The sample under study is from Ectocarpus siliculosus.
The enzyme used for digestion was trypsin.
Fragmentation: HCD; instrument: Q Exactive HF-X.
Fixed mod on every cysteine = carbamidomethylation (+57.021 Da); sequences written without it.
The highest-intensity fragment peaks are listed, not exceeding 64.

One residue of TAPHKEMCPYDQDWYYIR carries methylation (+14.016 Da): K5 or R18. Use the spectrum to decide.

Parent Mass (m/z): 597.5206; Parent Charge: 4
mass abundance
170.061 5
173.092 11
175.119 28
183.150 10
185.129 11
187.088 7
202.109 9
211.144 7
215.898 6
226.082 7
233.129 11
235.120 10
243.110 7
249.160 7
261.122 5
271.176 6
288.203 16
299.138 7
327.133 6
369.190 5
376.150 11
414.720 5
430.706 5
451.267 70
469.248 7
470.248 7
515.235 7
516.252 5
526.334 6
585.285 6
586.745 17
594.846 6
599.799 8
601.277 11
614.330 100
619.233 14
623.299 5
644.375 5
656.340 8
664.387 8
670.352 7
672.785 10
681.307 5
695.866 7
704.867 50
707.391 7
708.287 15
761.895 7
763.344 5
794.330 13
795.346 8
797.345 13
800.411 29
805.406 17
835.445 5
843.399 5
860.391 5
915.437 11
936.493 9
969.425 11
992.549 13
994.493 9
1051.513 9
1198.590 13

Localized to K5: TAPHK[Methyl]EMCPYDQDWYYIR. The fragment evidence, y3+ at 451.267, y4+ at 614.330 and y5+ at 800.411, agrees with K5 but not with R18.

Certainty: 99%
Interpreted peaks: 614.330 y4+, 451.267 y3+, 800.411 y5+, 175.119 y1+, 288.203 y2+, 619.233 int. PYDQD, 794.330 b13++, 797.345 int. PHK[Methyl]EMC, 173.092 b2+, 969.425 b8+, 915.437 y6+, 376.150 int. PYD, 672.785 b11++, 271.176 y2-NH3+